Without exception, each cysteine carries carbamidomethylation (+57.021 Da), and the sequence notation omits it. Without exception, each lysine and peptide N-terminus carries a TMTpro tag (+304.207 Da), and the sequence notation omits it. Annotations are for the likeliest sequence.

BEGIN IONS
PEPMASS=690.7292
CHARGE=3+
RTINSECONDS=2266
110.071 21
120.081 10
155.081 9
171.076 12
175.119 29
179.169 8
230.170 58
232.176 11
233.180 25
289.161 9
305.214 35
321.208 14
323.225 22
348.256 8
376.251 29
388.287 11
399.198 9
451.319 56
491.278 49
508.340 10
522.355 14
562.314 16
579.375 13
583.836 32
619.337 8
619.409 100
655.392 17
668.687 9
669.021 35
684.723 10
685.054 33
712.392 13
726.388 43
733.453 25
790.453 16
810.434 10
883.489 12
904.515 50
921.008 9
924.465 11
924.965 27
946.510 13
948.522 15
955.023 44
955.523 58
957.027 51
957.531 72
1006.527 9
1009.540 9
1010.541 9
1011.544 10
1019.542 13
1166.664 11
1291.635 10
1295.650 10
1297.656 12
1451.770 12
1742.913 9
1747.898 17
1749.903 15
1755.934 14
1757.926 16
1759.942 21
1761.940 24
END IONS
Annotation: 451.319 -> y1 +K, 522.355 -> y2 +A, 619.409 -> y3 +P, 733.453 -> y4 +N, 904.515 -> y6 +GN, 1019.542 -> y7 +D, 790.453 -> y10^2 +AGK, 376.251 -> b1 +A, 491.278 -> b2 +D, 562.314 -> b3 +A, 619.337 -> b4 +G, 1166.664 -> b6 +KD, 583.836 -> b6^2, 1451.770 -> b9 +GNN, 726.388 -> b9^2, 810.434 -> b11^2 +PA, 348.256 -> a1, 684.723 -> precursor-H2O^3, 685.054 -> precursor-NH3^3, 305.214 -> whole tag
Likeliest peptide: ADAGKDGNNPAK [99%]
Chemical formula: C70[13C]21H151N19[15N]6O28
Precursor error: -1.4 ppm
Intensity explained: 40%
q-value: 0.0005
Source protein: High mobility group nucleosome-binding domain-containing protein 4 (HMGN4, O00479)
Residues: 60-71
Protein's organism: Homo sapiens
Neutral mass: 2069.166 Da
Stretches of unproven order: G7-N8

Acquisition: Sampled organism(s): Homo sapiens. Cleaved with trypsin. Run on Orbitrap Exploris 480, fragmented with HCD.